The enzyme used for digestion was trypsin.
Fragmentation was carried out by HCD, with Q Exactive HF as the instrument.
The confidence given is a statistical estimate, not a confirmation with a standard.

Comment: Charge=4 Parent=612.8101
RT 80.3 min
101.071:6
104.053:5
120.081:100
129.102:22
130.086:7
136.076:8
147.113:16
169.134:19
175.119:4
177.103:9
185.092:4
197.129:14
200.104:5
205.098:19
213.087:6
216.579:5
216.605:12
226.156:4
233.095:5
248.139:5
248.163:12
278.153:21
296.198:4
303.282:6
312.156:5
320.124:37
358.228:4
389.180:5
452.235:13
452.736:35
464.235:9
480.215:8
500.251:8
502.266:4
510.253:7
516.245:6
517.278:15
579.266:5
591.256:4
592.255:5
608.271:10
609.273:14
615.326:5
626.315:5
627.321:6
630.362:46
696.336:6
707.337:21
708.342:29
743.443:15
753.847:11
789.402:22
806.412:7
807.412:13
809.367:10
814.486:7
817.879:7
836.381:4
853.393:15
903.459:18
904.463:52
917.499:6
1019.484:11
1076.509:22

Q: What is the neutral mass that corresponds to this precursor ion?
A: 2447.211 Da, the result of (m/z minus 1.00728) times 4.

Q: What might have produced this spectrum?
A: KPYQLIAQDN(+0.98)ETEKPIDSETK 0.95

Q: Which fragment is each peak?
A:
- 630.362: b5
- 129.102: y1-H2O
- 789.402: y7
- 147.113: y1
- 853.393: y15++
- 743.443: b6
- 517.278: b4
- 248.163: y2
- 753.847: y13++
- 809.367: y14-NH3++
- 464.235: y4
- 136.076: immonium Y
- 500.251: b4-NH3
- 130.086: y1-NH3
- 817.879: y14++
- 814.486: b7
- 696.336: y12++
- 101.071: immonium Q
- 917.499: y8
- 579.266: y5
- 502.266: PYQL internal
- 226.156: b2

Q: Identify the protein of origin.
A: Excitatory amino acid transporter 1 (SLC1A3, P43003), residues 521 to 541.

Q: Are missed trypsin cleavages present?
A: None present.